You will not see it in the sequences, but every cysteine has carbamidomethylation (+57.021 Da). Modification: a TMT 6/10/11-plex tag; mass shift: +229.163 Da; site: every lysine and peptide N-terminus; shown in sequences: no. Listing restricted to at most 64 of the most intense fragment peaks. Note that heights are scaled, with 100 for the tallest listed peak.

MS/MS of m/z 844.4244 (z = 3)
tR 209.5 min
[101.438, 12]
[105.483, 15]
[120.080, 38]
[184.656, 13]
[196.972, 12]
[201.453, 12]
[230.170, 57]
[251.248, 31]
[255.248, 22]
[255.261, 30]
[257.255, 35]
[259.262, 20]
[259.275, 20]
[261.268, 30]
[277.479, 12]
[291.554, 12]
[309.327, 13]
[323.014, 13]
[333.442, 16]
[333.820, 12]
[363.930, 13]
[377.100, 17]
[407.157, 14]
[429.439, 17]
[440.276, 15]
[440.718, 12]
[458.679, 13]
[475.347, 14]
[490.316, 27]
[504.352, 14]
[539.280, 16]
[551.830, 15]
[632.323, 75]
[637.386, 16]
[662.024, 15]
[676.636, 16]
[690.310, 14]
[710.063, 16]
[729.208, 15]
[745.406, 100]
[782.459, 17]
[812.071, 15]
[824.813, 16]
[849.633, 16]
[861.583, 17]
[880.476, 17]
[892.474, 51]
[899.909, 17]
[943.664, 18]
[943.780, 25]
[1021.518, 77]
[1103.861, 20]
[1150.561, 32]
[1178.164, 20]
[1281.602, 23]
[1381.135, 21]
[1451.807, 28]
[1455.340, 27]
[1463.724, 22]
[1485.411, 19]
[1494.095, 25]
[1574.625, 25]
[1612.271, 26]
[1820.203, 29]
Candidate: SWEIFEEMIGNAEEFNK
ID confidence: very high, 99%
Modifications: only the fixed ones
Formula: C109[13C]8H173N23[15N]2O35S
Monoisotopic mass: 2530.2456 Da
Share of listed intensity explained: 34%
Bonds covered: 8 of 16
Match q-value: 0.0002
Protein: serine--tRNA ligase (MGAL_10B017460, A0A8B6DXE5)
Species: Mytilus galloprovincialis
Precursor neutral mass: 2530.251 Da
Order taken from the database: S1-E3, I9-E14, N16-K17
Ions assigned: 120.080 imm F, 230.170 cleaved tag, 490.316 y2, 632.323 b3, 637.386 y3, 745.406 b4, 892.474 b5, 1021.518 b6, 1150.561 b7, 1281.602 b8

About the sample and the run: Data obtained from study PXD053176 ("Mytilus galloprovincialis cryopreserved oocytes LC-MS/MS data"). Sample from Mytilus galloprovincialis. The sample: material: oocytes; multiplexed conditions: seawater control, DMSO 1.5 M, ethylene glycol 1.5 M, each cryoprotectant with flash freezing or monitored slow freezing; fraction: 5. Proteolytic enzyme: trypsin. These spectra were measured on LTQ Orbitrap Elite.